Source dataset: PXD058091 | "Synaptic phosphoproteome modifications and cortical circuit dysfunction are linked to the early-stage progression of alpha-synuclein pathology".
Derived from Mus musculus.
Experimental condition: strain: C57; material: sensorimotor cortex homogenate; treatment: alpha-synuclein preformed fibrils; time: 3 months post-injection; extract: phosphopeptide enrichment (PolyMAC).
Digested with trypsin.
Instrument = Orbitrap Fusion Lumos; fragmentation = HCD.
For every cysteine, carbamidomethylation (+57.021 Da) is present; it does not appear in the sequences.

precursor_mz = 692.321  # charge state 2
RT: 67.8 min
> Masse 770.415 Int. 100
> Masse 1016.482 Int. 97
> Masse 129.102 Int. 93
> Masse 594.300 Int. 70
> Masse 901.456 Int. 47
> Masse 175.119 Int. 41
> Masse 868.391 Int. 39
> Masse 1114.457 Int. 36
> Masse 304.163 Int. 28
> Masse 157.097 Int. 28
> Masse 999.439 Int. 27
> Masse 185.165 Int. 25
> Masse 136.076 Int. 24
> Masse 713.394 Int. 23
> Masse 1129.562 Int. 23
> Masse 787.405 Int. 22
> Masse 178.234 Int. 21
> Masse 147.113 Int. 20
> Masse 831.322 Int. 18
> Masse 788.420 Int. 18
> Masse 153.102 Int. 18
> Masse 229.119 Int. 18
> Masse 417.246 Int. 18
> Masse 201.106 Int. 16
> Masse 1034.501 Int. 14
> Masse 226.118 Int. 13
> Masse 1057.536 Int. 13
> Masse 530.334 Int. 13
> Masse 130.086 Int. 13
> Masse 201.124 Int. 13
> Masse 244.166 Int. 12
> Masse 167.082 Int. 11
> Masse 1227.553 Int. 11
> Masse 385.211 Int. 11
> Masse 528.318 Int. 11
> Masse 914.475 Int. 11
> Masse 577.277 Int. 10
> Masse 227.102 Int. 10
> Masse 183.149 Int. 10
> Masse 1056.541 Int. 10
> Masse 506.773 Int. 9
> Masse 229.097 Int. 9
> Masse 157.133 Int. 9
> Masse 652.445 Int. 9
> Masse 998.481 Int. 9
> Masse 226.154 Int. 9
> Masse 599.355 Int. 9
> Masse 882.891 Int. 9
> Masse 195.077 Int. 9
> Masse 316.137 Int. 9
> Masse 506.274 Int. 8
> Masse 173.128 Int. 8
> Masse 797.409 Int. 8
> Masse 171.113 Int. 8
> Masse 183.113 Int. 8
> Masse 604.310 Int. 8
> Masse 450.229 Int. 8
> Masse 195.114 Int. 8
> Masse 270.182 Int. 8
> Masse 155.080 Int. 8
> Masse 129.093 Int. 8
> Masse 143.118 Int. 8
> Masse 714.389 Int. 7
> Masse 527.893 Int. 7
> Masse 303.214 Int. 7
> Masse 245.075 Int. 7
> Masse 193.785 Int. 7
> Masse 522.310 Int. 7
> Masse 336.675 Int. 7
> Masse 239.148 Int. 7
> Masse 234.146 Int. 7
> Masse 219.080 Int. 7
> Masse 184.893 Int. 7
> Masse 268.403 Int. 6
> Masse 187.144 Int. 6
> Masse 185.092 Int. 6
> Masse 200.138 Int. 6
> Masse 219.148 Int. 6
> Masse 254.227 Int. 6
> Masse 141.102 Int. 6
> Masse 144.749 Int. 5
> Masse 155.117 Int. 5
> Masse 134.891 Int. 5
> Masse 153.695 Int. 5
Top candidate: GVIDMGNS[Phospho]LIER (0.99)
Intensity explained: 49%
Source protein: Spectrin alpha chain, non-erythrocytic 1 (Sptan1, P16546)
Location: 1608-1619
Species: Mus musculus
Observed mass: 1382.627 Da
Residues the ladder does not order: G1-V2, G6-S8
Fragment assignments:
| m/z | ion |
|---|---|
| 175.12 | y1 |
| 304.16 | y2 |
| 417.25 | y3 |
| 530.33 | y4 |
| 868.39 | y7 |
| 999.44 | y8 |
| 1114.46 | y9 |
| 1227.55 | y10 |
| 157.10 | b2 |
| 270.18 | b3 |
| 385.21 | b4 |
| 599.36 | y5-98 |
| 713.39 | y6-98 |
| 770.42 | y7-98 |
| 901.46 | y8-98 |
| 1016.48 | y9-98 |
| 1129.56 | y10-98 |
| 129.10 | a2 |
| 201.12 | internal ID-28 |
| 229.12 | internal ID |